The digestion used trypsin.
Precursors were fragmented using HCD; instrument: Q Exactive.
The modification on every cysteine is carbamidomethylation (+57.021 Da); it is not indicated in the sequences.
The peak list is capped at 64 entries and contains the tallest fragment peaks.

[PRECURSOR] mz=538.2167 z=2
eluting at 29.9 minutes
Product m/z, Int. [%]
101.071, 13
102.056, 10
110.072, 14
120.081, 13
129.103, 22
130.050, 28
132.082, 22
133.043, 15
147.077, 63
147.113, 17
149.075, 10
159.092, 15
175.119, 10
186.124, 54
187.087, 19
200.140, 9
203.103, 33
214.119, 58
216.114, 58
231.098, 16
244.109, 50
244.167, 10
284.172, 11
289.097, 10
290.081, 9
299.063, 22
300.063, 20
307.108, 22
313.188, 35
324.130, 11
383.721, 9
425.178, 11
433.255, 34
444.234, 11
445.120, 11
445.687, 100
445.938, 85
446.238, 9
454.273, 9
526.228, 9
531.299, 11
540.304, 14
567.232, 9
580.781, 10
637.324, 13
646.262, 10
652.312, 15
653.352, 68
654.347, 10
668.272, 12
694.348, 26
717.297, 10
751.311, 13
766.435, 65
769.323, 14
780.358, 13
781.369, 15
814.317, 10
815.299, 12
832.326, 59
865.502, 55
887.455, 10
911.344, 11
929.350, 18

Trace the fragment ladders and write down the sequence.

A precursor at m/z 538.2167 with charge 2+ means a neutral mass of 1074.419 Da.

y ladder as read from the C-terminus, with water plus a proton (19.018) as the base:
y1 147.077: +128.059 = Q
y2 307.108: +160.031 = C(+57.02)
y? 646.262: +339.154 = a stretch that the mass alone does not identify
y? 717.297: +71.035 = A
y? 832.326: +115.029 = D
MH+ - last y ion: 243.10 = tentatively D + Q, or E + N, or G + W, order unknown

b-ion series, N-terminus onward, starting at 1.007 (a proton):
b2 244.109: +243.102 = tentatively D + Q, or E + N, or G + W, order unknown
b? 567.232: +323.123 = tentatively H + W, order unknown
b? 668.272: +101.040 = T
b? 769.323: +101.051 = T
b? 929.350: +160.027 = C(+57.02)
Gap between the last b ion and the whole peptide (MH+, less water): 128.07 = Q

Between the cleavages of b 567.232 and y 646.262, by the precursor mass: 137.06 = H

These steps get as far as {243.102}DAHTTCQ, leaving the gaps open.

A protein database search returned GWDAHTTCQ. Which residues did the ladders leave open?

GW weighs 243.101, for the gap of 243.102.
The whole peptide comes to 1074.419 Da, against 1074.419 measured.

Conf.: 99%
Peak assignments: 101.07 imm Q, 110.07 imm H, 130.05 y1-NH3+, 133.04 imm C(cam), 147.08 y1+, 159.09 imm W, 216.11 a2+, 244.11 b2+, 289.10 y2-H2O+, 290.08 y2-NH3+, 307.11 y2+, 324.13 int(DAH), 425.18 int(DAHT), 567.23 b5+, 646.26 y5+, 668.27 b6+, 717.30 y6+, 751.31 b7-H2O+, 769.32 b7+, 814.32 y7-H2O+, 815.30 y7-NH3+, 832.33 y7+, 911.34 b8-H2O+, 929.35 b8+